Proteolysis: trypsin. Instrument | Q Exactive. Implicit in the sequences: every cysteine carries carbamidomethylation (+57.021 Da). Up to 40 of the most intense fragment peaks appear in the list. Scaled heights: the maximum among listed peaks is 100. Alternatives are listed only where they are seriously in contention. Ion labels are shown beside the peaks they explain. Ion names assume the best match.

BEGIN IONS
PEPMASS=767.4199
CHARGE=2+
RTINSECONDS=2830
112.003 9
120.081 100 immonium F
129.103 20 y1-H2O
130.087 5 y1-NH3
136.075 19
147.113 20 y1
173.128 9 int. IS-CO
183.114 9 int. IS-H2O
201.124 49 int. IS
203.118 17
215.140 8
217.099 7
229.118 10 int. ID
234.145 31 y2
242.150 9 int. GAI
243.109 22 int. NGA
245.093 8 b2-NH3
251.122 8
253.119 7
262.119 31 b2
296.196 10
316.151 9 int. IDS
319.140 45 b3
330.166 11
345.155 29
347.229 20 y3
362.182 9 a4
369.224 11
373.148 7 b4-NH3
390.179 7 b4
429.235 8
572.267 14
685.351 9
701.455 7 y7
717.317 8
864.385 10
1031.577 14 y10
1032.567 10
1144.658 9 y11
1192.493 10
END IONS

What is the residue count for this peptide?
A total of 15 residues.

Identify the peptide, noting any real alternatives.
{"FNGAIDSQGALIISK": "99%"}

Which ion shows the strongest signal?
Ion immonium F is the peak at m/z 120.081: the immonium ion of phenylalanine.